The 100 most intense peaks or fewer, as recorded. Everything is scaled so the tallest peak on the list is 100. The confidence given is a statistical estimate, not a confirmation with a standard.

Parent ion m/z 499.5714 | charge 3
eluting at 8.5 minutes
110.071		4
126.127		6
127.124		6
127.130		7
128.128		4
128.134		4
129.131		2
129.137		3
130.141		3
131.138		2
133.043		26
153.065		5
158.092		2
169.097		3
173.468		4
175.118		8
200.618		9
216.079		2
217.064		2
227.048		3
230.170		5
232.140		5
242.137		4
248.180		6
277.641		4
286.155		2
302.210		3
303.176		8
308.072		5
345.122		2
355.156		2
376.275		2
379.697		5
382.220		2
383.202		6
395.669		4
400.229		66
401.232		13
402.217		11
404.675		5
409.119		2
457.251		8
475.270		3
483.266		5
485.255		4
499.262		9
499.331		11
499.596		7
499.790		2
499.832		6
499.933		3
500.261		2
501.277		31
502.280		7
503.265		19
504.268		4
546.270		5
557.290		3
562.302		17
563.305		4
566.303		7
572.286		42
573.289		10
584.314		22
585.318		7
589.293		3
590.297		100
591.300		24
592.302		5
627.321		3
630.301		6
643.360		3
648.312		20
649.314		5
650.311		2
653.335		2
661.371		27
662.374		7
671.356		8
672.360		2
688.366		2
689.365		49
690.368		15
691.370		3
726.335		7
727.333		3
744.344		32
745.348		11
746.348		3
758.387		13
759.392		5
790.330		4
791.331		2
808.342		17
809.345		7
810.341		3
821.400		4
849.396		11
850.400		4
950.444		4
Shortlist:
1. [+229.1629]-GDTSVC[+57.0215]M[+15.9949]TPAGR (confidence 99%)
Mods: a TMT 6/10/11-plex tag on the N-terminus, carbamidomethylation on C6 and oxidation on M7
Calculated mass: 1495.6962 Da
Precursor mass error: -2.6 ppm
Intensity explained: 83%
Species: Chaetomium thermophilum
Observed mass: 1495.692 Da
Order taken from the database: G1-D2
Peak assignments: y1 (175.118), y2 (232.140), y3 (303.176), y4 (400.229), y4++ (200.618), y5 (501.277), y6 (648.312), y7 (808.342), y7++ (404.675), b2 (402.217), b3 (503.265), b4 (590.297), b5 (689.365), b6 (849.396), y1-NH3 (158.092), y4-H2O (382.220), y4-NH3 (383.202), y5-H2O (483.266), y5-H2O++ (242.137), y6-CH4SO (584.314), y6-H2O (630.301), y7-CH4SO (744.344), y7-H2O (790.330), y7-H2O++ (395.669), b3-H2O (485.255), b4-H2O (572.286), b5-H2O (671.356), a3 (475.270), a4 (562.302), a5 (661.371), a6 (821.400), int PA (169.097), int C[+57.0215]M[+15.9949] (308.072), int C[+57.0215]M[+15.9949]T (409.119), imm. C(cam) (133.043), cleaved tag (230.170), reporter (126.127), reporter (127.124), reporter (127.130), reporter (128.128), reporter (128.134), reporter (129.131), reporter (129.137), reporter (130.141), reporter (131.138), y4 isotope (401.232), y5 isotope (502.280), b3 isotope (504.268), a4 isotope (563.305), b4-H2O isotope (573.289), y6-CH4SO isotope (585.318), b4 isotope (591.300), b4 2nd isotope (592.302), y6 isotope (649.314), a5 isotope (662.374), b5-H2O isotope (672.360), b5 isotope (690.368), b5 2nd isotope (691.370), y7-CH4SO isotope (745.348), y7-CH4SO 2nd isotope (746.348), y7-H2O isotope (791.331), y7 isotope (809.345), y7 2nd isotope (810.341), b6 isotope (850.400)

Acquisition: Sample from Thermochaetoides thermophila. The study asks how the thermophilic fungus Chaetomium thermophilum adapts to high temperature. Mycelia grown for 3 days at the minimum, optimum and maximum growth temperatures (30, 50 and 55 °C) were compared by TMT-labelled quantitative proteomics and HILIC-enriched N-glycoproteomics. Experimental condition: strain: CGMCC 3.17990; material: mycelium; medium: CCM medium; time: 3 days growth; temperature: 30, 50 and 55 °C mixed in one TMT set; fraction: 16. The proteins underwent trypsin digestion. Spectra from Q Exactive Plus, fragmentation method HCD.